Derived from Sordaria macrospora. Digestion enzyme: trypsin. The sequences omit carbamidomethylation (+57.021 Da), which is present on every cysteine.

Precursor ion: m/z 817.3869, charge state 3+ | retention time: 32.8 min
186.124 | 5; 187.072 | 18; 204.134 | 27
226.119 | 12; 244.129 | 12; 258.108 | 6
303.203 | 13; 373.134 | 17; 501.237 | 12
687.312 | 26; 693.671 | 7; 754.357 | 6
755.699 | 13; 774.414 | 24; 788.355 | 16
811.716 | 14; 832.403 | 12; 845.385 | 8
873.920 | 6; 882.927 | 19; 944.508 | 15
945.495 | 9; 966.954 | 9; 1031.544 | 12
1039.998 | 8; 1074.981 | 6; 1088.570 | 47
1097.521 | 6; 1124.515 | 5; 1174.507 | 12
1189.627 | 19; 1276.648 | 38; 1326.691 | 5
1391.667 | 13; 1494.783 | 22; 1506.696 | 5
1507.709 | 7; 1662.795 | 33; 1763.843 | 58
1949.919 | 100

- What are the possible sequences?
  ADADKWTGVDDSTGSGIGREEVGK
Confidence in the match: 99%

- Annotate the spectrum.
  - y2-H2O, 186.124
- b2, 187.072
- y2, 204.134
- internal DK, 244.129
- b3, 258.108
- y3, 303.203
- b4, 373.134
- b5, 501.237
- b6, 687.312
- y7, 774.414
- b7, 788.355
- p-NH3^3+, 811.716
- b8, 845.385
- y18-NH3^2+, 873.920
- y9, 944.508
- y19-NH3^2+, 966.954
- y10, 1031.544
- y11, 1088.570
- b11, 1174.507
- y12, 1189.627
- y13, 1276.648
- y14, 1391.667
- y15, 1506.696
- y15 isotope, 1507.709
- y17, 1662.795
- y18, 1763.843
- y19, 1949.919